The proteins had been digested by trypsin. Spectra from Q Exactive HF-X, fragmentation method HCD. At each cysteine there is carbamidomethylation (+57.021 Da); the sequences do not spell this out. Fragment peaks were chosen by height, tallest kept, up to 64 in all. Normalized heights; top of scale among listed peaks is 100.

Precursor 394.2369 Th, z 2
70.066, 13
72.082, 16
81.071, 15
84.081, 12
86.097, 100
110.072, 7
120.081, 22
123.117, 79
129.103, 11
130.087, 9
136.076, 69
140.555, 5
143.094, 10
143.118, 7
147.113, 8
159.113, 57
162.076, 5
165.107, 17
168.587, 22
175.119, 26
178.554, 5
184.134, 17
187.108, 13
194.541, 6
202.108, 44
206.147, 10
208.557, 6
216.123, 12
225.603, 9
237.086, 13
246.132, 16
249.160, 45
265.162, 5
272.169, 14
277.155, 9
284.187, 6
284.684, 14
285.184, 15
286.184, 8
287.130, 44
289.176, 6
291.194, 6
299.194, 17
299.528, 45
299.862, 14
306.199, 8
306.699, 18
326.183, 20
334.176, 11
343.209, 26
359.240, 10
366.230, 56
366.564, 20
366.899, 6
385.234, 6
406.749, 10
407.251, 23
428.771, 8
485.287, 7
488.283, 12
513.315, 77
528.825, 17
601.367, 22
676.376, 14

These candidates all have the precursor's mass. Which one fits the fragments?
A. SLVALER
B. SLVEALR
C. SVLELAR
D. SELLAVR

C, which is SVLELAR.

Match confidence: 90%
Matched peaks: Imm-V (72.082), Imm-L/I (86.097), a2 (159.113), y1 (175.119), b2 (187.108), y3 (359.240), prec-18^2 (385.234), y4 (488.283), y5 (601.367)
Likely interfering peptide: LYGIPAR/2 at m/z 395.23, with b2 (277.155), b3 (334.176), y3 (343.209), y5 (513.315), y6 (676.376)